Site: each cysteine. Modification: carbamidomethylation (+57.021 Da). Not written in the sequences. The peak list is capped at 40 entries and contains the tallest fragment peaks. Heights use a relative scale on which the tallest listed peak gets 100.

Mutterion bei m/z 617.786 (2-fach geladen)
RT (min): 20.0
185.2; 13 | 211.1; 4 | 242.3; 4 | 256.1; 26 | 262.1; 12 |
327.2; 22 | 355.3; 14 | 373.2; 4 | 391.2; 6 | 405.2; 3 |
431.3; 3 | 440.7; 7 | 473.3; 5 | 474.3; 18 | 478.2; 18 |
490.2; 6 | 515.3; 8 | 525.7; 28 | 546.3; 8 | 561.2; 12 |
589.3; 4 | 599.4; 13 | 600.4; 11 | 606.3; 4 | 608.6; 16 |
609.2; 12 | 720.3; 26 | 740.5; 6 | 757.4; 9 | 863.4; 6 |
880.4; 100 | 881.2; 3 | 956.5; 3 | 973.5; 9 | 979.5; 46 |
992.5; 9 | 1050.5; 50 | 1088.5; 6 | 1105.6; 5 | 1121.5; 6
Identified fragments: [(262.1, "y2"), (391.2, "y3"), (478.2, "y4"), (606.3, "y5"), (720.3, "y6"), (880.4, "y7"), (440.7, "y7++"), (979.5, "y8"), (490.2, "y8++"), (1050.5, "y9"), (525.7, "y9++"), (1121.5, "y10"), (561.2, "y10++"), (185.2, "b2"), (256.1, "b3"), (355.3, "b4"), (515.3, "b5"), (757.4, "b7"), (973.5, "b9"), (1088.5, "b10"), (373.2, "y3-H2O"), (589.3, "y5-NH3"), (863.4, "y7-NH3"), (740.5, "b7-NH3"), (956.5, "b9-NH3"), (327.2, "a4"), (608.6, "precursor-H2O++")]
Candidates, best first: {"IAAVCNQSEDK": "near certain"}
Mods: only the fixed ones; Share of listed intensity explained: 83%; Bonds covered: 10 of 10; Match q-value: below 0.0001; Taxon: Prymnesium parvum; Measured neutral mass: 1233.557 Da; Order taken from the database: none

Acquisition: The sample was sourced from Prymnesium parvum. The sample: strain: 12B1; material: lyophilized cell pellet; extract: tryptic peptides (urea/SDS lysate). Proteolysis was carried out with trypsin. Which instrument and fragmentation? Orbitrap Fusion and CID. MS2 resolution: low (0.5 m/z tolerance).